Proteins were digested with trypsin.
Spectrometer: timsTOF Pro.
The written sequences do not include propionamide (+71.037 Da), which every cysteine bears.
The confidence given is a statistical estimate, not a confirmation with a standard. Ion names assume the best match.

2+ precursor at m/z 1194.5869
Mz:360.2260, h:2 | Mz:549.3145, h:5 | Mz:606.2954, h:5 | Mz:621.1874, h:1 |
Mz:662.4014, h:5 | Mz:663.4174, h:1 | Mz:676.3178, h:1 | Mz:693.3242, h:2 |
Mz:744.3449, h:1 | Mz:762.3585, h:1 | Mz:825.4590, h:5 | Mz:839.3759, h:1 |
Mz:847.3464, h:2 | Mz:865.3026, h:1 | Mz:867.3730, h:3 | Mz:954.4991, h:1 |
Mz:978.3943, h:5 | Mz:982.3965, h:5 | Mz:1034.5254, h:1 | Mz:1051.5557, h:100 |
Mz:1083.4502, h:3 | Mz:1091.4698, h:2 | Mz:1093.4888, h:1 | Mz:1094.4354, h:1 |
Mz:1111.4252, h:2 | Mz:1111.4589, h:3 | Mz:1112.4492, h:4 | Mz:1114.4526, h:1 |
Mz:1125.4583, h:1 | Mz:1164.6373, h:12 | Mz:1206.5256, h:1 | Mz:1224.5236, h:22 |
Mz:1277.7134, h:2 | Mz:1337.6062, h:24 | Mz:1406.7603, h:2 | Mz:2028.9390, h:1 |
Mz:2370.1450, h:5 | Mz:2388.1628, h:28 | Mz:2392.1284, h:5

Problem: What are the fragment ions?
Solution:
* 549.31 = y4
* 662.40 = y5
* 825.46 = y6
* 954.50 = y7
* 1051.56 = y8
* 1164.64 = y9
* 1277.71 = y10
* 1406.76 = y11
* 2028.94 = y16
* 360.23 = b3
* 606.30 = b5
* 693.32 = b6
* 867.37 = b7
* 982.40 = b8
* 1224.52 = b10
* 1337.61 = b11
* 1034.53 = y8-17
* 1206.53 = b10-18
* 839.38 = a7
* 2388.16 = p

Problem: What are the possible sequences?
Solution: VFIMDSCDELIPEYLNFIR
Reliability: 0.99